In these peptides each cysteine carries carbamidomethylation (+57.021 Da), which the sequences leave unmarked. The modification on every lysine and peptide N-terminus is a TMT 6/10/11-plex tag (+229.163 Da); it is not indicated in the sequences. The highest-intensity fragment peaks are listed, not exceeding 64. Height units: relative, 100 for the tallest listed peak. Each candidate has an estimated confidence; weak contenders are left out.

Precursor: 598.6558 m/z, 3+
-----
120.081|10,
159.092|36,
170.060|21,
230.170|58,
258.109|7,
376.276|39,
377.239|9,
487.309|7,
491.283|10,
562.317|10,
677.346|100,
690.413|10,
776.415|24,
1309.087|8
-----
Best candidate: FNADVQEAWQK
Posterior probability: 0.99
Modified residues: only the fixed ones; Calculated mass: 1792.9514 Da; Precursor error: -3.2 ppm; Intensity explained: 92%; Backbone bonds with an ion: 7 of 10; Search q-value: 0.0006; Protein match: Hemoglobin subunit beta-1 (ba1, Q90486); Residues: 124-134; Taxon: Danio rerio; Observed mass: 1792.946 Da; Cleavage: one end was not made by the enzyme; Stretches of unproven order: Q6-A8, W9-Q10
Explained peaks: 677.346 b4 | 230.170 cleaved tag | 376.276 y1 | 159.092 imm. W | 776.415 b5 | 120.081 imm. F | 562.317 b3 | 690.413 y3 | 491.283 b2 | 377.239 b1 | 487.309 y2-NH3 | 258.109 internal QE

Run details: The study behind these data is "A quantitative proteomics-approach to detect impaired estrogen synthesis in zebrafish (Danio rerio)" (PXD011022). The biological source of the sample is Danio rerio. Experimental condition: material: liver; time: 21 days exposure. The peptides result from digestion with trypsin. Acquired on Q Exactive.